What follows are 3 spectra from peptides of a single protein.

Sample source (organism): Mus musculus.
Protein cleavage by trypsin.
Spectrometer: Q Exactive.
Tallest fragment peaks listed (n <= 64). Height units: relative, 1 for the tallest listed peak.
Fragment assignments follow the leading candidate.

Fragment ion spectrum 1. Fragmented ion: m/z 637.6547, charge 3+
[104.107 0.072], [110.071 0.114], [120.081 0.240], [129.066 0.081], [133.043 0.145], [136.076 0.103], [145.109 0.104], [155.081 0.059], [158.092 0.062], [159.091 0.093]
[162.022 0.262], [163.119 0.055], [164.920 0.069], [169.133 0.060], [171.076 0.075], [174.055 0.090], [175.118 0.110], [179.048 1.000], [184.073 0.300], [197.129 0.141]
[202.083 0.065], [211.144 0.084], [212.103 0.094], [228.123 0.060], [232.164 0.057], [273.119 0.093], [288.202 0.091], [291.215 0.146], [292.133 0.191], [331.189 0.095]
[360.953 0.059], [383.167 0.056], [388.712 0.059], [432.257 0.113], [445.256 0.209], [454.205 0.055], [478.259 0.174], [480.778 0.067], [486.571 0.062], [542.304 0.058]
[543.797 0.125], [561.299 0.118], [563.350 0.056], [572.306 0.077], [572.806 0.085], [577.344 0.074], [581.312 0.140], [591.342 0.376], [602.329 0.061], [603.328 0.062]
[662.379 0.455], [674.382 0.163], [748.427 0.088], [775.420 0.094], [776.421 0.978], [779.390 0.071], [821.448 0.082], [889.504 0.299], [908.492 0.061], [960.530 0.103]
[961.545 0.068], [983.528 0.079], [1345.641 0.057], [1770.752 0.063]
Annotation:
ion	m/z
y1	179.048
y2	292.133
b1	331.189
b2	478.259
b3	591.342
b4	662.379
b5	776.421
b6	889.504
a3	563.350
a5	748.427
internal GA	129.066
internal SGG-H2O	184.073
internal SGG	202.083
internal ASGG	273.119
Imm-F	120.081
Imm-C(cam)	133.043
Imm-W	159.091
whole tag	145.109
First choice: (+144.10)-WFLANLASGGAAGATSLC(+57.02)
Estimated probability: 99%
Other candidates: n/a

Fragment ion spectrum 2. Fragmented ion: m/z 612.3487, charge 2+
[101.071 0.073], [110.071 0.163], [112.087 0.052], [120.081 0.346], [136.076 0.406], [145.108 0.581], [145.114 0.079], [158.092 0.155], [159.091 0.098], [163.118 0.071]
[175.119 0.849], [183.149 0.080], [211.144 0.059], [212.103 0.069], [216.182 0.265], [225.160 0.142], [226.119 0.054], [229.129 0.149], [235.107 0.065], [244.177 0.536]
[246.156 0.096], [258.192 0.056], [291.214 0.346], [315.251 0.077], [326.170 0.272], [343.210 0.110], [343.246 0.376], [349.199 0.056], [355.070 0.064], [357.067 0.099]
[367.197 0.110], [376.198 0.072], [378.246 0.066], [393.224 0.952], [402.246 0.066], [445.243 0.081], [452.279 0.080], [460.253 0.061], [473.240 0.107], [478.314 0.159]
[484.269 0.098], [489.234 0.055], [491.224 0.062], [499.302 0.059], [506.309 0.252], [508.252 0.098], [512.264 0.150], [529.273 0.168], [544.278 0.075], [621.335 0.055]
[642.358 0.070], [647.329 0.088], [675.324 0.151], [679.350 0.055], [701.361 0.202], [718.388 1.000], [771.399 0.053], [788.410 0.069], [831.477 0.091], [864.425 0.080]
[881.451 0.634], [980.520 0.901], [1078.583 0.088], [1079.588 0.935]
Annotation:
ion	m/z
y1	175.119
y2	246.156
y3	393.224
y4	508.252
y5	621.335
y6	718.388
y7	881.451
y8	980.520
b1	244.177
b2	343.246
b3	506.309
b6	831.477
y1-NH3	158.092
y2-NH3	229.129
y3-NH3	376.198
y4-NH3	491.224
y6-NH3	701.361
y7-NH3	864.425
a1	216.182
a2	315.251
a3	478.314
internal PL-CO	183.149
internal PL	211.144
internal PLD	326.170
internal PLDF	473.240
internal YPLD	489.234
internal PLDFA	544.278
Imm-R-NH3	112.087
Imm-F	120.081
Imm-Y	136.076
whole tag	145.108
First choice: (+144.10)-VVYPLDFAR
Estimated probability: 99%
Other candidates: n/a

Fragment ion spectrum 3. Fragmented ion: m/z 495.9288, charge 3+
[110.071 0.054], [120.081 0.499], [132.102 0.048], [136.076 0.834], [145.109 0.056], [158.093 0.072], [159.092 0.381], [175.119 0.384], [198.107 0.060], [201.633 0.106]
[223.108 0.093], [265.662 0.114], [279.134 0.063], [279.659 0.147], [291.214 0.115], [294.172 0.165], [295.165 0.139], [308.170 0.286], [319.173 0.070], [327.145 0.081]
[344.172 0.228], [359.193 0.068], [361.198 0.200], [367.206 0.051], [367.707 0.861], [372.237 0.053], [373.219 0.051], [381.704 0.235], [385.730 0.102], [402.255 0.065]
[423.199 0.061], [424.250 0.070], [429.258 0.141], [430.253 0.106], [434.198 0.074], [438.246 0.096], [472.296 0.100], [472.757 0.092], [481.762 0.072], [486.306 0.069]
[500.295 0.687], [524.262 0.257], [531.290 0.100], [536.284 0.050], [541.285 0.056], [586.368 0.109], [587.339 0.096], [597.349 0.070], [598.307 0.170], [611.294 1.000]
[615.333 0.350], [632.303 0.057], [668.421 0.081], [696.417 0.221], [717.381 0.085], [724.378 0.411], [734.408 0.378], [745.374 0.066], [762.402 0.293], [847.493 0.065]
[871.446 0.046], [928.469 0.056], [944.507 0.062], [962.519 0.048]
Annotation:
ion	m/z
y1	175.119
y2	361.198
y3	524.262
y4	611.294
y5	724.378
y6	871.446
y7	928.469
b2	430.253
b3²⁺	279.659
b4	615.333
b4²⁺	308.170
b5	762.402
b5²⁺	381.704
b6²⁺	438.246
b7	962.519
b7²⁺	481.762
y1-NH3	158.093
y2-NH3	344.172
b3-NH3	541.285
b4-NH3	598.307
b5-NH3	745.374
b7-H2O	944.507
b7-H2O²⁺	472.757
a2	402.255
a4	587.339
a5	734.408
Imm-F	120.081
Imm-Y	136.076
Imm-W	159.092
whole tag	145.109
First choice: (+144.10)-REQGFLSYWR
Estimated probability: 99%
Other candidates: n/a

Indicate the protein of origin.
ADP/ATP translocase 4 (Slc25a31, Q3V132).

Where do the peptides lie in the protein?
REQGFLSYWR (76-85), WFLANLASGGAAGATSLC (125-142), VVYPLDFAR (143-151).

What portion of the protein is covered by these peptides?
Residue count: 37 covered of 320 total (12%).